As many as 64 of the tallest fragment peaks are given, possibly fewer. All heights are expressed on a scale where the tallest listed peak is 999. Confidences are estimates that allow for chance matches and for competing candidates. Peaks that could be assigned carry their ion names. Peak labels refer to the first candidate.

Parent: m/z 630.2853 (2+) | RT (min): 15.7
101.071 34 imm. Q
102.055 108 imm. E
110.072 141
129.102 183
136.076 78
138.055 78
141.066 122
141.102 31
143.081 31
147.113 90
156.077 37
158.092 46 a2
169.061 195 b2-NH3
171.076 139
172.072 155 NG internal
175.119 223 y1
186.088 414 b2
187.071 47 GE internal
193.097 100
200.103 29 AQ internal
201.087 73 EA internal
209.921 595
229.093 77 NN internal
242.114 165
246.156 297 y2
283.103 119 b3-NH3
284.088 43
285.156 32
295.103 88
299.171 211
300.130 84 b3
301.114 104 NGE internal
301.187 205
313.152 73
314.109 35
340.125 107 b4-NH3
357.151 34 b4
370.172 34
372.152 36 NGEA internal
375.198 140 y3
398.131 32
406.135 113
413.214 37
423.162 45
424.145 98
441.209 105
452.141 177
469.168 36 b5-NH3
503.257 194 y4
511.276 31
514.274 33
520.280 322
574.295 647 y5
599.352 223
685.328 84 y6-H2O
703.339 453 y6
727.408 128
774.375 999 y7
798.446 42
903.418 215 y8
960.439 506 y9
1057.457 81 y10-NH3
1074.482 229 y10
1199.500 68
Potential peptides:
- ANNGEAEAQEAR (confidence 0.99)
PTMs: none
Error: +1.8 ppm
Share of listed intensity explained: 59%
Bonds covered: 10 of 11
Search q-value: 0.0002
Order not shown by the fragments: A1-N2

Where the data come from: The sample derives from Macrostomum lignano. The digestion used trypsin. Measured on Q Exactive (HCD).